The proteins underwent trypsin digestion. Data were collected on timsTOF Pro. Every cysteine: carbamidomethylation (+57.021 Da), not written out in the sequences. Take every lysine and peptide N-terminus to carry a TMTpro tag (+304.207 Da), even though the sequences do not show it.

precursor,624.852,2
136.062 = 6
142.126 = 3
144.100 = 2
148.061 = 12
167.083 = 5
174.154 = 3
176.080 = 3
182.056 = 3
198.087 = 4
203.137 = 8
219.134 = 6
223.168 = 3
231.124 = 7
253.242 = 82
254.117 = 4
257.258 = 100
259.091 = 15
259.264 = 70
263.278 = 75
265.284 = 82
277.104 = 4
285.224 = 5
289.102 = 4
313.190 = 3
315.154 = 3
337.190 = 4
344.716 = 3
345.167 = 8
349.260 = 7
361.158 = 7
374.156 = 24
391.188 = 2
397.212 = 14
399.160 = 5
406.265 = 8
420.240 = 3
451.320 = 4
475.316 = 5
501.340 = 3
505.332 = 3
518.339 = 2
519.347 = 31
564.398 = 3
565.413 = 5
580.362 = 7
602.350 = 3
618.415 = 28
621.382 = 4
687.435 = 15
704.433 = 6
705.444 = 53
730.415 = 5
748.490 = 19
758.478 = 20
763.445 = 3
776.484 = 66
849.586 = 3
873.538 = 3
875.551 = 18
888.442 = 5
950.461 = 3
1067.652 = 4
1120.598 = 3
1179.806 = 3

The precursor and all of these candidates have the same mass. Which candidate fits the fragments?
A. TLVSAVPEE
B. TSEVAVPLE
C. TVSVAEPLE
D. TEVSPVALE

Best fit: A

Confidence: 99%
Fragment ions: 148.06 y1, 277.10 y2, 374.16 y3, 406.27 b1, 519.35 b2, 618.42 b3, 705.44 b4, 776.48 b5, 875.55 b6, 259.09 y2-H2O, 501.34 b2-H2O, 687.44 b4-H2O, 758.48 b5-H2O, 748.49 a5